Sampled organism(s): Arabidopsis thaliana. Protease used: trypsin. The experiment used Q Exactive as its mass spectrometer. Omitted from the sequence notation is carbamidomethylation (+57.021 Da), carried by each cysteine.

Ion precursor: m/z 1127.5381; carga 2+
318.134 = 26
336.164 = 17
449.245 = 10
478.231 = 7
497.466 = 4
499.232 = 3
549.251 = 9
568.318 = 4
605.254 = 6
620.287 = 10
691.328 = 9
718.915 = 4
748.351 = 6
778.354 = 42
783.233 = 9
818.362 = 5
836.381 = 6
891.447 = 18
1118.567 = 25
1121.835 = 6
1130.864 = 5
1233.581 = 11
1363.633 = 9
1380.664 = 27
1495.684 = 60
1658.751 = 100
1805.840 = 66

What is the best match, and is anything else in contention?
STFLFYDFDNLISAAASEDK
Reliability: very strong, 99%

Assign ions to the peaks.
y5 = 549.25 | y6 = 620.29 | y7 = 691.33 | y8 = 778.35 | y9 = 891.45 | y11 = 1118.57 | y12 = 1233.58 | y13 = 1380.66 | y14 = 1495.68 | y14++ = 748.35 | y15 = 1658.75 | y16 = 1805.84 | b4 = 449.25 | b11 = 1363.63

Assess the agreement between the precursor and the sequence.
Error in ppm: +6.2 (calculated m/z 1127.5311).

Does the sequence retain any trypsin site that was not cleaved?
None were missed.

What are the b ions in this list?
b4 and b11.